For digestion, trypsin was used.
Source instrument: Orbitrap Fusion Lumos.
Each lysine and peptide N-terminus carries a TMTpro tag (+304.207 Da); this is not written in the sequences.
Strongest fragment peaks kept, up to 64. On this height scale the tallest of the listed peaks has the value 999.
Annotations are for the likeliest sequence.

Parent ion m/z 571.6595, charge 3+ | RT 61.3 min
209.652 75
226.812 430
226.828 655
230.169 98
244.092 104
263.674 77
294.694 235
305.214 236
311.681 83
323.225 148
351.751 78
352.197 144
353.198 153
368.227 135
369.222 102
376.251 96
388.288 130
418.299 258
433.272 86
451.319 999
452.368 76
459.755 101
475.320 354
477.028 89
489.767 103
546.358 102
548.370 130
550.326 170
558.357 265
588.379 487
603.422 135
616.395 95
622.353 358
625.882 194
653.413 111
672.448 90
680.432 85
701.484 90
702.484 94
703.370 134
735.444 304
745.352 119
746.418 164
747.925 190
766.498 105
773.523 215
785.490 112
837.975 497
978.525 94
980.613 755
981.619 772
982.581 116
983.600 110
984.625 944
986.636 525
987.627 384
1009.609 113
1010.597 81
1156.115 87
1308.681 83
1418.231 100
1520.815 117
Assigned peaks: 294.694 (y2++), 305.214 (cleaved tag), 368.227 (y3++), 418.299 (b1), 451.319 (y1), 475.320 (b2), 489.767 (y5++), 550.326 (prec-CH4SO+++), 558.357 (b3-CH4SO), 588.379 (y2), 622.353 (b3), 735.444 (b4), 785.490 (b5-CH4SO), 978.525 (b6)
Interpretation: LGM(+15.99)INEFHK (confident, 99%)
PTMs: oxidation on M3
Molecular formula: C65[13C]14H127N15[15N]4O20S
Calculated monoisotopic mass: 1711.9577 Da
Mass error: -0.6 ppm
Explained intensity: 30%
Cleavages seen: 7 of 8
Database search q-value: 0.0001
Observed mass: 1711.957 Da
Order not fixed by the main ion series: N5-E6